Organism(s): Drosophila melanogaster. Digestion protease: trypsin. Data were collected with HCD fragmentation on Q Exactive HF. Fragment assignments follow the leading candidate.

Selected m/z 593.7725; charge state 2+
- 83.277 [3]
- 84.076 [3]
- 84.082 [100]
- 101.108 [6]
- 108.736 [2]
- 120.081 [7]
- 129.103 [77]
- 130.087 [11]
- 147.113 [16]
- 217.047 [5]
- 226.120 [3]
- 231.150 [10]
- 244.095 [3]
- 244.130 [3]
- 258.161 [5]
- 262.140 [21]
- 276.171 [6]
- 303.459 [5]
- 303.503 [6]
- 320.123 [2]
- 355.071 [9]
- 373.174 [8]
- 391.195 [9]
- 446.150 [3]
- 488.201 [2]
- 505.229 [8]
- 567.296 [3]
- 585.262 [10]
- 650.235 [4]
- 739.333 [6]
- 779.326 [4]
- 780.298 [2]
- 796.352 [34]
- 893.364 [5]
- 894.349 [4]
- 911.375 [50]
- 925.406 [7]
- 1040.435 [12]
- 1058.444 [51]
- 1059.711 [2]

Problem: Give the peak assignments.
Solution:
y1 +K	147.113
y2 +D	262.140
y4 +NE	505.229
y6 +FS	739.333
y8 +DG	911.375
y9 +F	1058.444
b2 +KF	276.171
b3 +D	391.195
b8	925.406
b9 +D	1040.435
y1-H2O	129.103
y1-NH3	130.087
y2-H2O	244.130
y3-H2O	373.174
y4-NH3	488.201
y8-H2O	893.364
y8-NH3	894.349
b2-H2O	258.161
a1	101.108
p-NH3++	585.262
NE internal	244.095
FDG internal	320.123
SNED internal	446.150
immonium K-NH3	84.082
immonium F	120.081

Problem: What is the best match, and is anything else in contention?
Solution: KFDGFSNEDK
Assignment confidence: 99%

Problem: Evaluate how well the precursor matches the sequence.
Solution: Using the theoretical m/z of 593.7724, one obtains an error of +0.2 ppm.